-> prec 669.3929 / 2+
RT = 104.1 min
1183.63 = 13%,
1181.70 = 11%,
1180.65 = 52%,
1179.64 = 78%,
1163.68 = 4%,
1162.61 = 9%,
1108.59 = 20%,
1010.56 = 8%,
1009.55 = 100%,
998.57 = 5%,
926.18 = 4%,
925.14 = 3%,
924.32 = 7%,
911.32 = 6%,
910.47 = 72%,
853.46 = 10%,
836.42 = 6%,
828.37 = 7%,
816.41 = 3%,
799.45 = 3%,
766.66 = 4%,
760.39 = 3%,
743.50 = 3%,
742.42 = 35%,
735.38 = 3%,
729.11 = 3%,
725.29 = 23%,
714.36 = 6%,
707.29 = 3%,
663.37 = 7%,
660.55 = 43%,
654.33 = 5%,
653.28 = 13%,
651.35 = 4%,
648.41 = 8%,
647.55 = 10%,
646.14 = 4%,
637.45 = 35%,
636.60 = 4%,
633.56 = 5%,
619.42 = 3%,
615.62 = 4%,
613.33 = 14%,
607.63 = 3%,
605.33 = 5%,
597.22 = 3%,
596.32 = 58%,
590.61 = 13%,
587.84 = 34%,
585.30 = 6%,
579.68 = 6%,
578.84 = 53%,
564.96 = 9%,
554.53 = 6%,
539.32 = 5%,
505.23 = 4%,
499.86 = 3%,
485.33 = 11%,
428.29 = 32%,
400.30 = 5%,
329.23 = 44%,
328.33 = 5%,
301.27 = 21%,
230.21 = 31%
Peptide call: [TMT6plex]-VVGQEGK[TMT6plex]Y (99%)
Mods: a TMT 6/10/11-plex tag on the N-terminus and a TMT 6/10/11-plex tag on K7
Theoretical neutral mass: 1336.7756 Da
Precursor mass error: -3.3 ppm
Explained intensity: 55%
Backbone bonds with an ion: 7 of 7
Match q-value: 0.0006
Observed mass: 1336.771 Da
Cleavage: one end was not made by the enzyme
Residues whose order the peaks leave open: none
Marked peaks: 301.27 (a1) | 329.23 (b1) | 400.30 (a2) | 428.29 (b2) | 485.33 (b3) | 505.23 (y7++) | 539.32 (y2) | 578.84 (b7++) | 596.32 (y3) | 597.22 (y3 isotope) | 613.33 (b4) | 660.55 (precursor-H2O++) | 707.29 (y4-H2O) | 725.29 (y4) | 742.42 (b5) | 743.50 (b5 isotope) | 799.45 (b6) | 836.42 (y5-NH3) | 853.46 (y5) | 910.47 (y6) | 911.32 (y6 isotope) | 1009.55 (y7) | 1010.56 (y7 isotope)

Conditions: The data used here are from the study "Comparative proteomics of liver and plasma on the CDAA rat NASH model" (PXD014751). The sample was obtained from Rattus norvegicus. Recorded for this sample: strain: Han Wistar (RjHan:WI); time: 12 weeks on diet; diet: CDAA and CSAA animals mixed in one TMT plex. The proteins had been digested by trypsin. Run on Orbitrap Fusion Lumos, fragmented with CID. Fragment m/z values are accurate only to about 0.5.